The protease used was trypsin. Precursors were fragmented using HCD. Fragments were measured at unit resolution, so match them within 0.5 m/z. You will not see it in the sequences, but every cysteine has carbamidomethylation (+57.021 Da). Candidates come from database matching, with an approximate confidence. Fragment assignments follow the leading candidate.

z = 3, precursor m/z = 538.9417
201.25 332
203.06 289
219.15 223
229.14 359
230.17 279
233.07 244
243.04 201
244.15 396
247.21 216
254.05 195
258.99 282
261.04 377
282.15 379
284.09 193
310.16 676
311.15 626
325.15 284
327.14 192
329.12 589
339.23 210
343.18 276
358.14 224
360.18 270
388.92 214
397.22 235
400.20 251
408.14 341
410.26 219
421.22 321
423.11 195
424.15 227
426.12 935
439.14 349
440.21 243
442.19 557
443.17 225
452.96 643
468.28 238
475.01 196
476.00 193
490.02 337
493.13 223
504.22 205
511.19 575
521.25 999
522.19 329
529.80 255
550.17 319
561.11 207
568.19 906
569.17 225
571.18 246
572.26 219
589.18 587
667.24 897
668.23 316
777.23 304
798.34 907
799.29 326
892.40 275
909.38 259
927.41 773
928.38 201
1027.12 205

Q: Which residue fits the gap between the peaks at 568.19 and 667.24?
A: Observed 99.05, residue mass 99.07, matched to valine (V).

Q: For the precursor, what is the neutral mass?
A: The neutral mass is 1613.803 Da, from (m/z − 1.00728) × 3.

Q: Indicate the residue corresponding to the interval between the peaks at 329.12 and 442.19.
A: They sit 113.07 apart, and that matches leucine or isoleucine (L/I) (residue mass 113.08).

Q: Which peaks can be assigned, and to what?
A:
- 798.34: y6
- 568.19: y4
- 667.24: y5
- 927.41: y7
- 310.16: y2
- 329.12: b3
- 589.18: b5 or b10++
- 442.19: b4
- 439.14: y3
- 799.29: y6 M+1
- 668.23: y5 M+1
- 909.38: y7-H2O
- 571.18: b5-H2O
- 424.15: b4-H2O
- 569.17: y4 M+1
- 443.17: b4 M+1
- 928.38: y7 M+1
- 475.01: b8++

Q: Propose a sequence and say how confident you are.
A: VTQLFVEMVEEYK, probability 99%

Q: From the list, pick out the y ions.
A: y2, y3, y4, y5, y6 and y7.

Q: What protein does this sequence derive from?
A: Pyridoxal 5'-phosphate synthase subunit PdxT (pdxT, P37528), residues 179 to 191.

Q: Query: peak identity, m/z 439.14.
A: The signal at m/z 439.14 corresponds to y3, namely the last 3 residues (EYK), charge 1+.

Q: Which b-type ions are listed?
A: b3, b4 and b8.